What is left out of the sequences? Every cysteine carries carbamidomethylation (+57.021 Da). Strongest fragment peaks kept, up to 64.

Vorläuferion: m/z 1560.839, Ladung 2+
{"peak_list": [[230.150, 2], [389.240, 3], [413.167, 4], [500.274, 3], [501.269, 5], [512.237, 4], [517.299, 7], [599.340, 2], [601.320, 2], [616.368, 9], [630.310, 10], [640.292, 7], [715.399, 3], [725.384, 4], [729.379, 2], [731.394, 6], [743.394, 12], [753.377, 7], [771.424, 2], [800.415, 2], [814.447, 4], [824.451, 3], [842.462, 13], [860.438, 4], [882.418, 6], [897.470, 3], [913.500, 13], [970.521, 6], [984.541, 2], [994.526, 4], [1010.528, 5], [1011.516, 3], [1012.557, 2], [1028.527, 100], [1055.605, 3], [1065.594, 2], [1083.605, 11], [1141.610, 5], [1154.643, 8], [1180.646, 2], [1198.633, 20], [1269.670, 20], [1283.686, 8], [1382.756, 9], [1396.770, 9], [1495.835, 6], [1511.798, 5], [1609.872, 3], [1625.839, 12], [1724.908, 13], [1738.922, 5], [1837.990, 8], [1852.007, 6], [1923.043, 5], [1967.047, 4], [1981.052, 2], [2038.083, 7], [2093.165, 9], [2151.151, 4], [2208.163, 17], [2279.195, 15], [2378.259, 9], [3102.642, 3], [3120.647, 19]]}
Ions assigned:
int TK 230.150
y3 389.240
int PAED 413.167
y4-NH3 500.274
b5 501.269
int PAEDV 512.237
y4 517.299
y5-NH3 599.340
y5 616.368
b6 630.310
int PAEDVQ 640.292
a7 715.399
b7-H2O 725.384
y6 731.394
b7 743.394
b8-H2O 824.451
b8 842.462
y7 860.438
b9 913.500
b10 970.521
y9 1028.527
a11 1055.605
b11-H2O 1065.594
b11 1083.605
y10 1141.610
b12 1154.643
y23-H2O++ 1180.646
y11 1198.633
y12 1269.670
b13 1283.686
y13 1382.756
b14 1396.770
b15 1495.835
y14 1511.798
b16 1609.872
y15 1625.839
y16 1724.908
b17 1738.922
y17 1837.990
b18 1852.007
b19 1923.043
y18 1967.047
y19 2038.083
b21 2093.165
y20 2151.151
y21 2208.163
y22 2279.195
Proposed peptide: AATKEEIVAGLAEIVNEIAGIPAEDVQLEK
How sure: 0.99
PTMs: none
Calculated mass: 3119.6602 Da
Intensity explained: 85%
Protein match: Acyl carrier protein (acpP2, A0ABY3Z7A5)
Position in protein: 2-31
Protein's organism: Streptomyces rimosus
Observed mass: 3119.663 Da
Residues the ladder does not order: A1-E5, P22-A23, L28-K30

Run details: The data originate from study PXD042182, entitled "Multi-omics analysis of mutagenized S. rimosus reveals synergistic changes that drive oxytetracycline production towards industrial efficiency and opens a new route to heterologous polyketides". organism=Streptomyces rimosus subsp. rimosus. Sample details: material: cells. Peptides were generated by digestion with trypsin. Source instrument: Q Exactive HF. Multiply charged fragments may be listed at their singly charged m/z, since the data were charge-deconvoluted.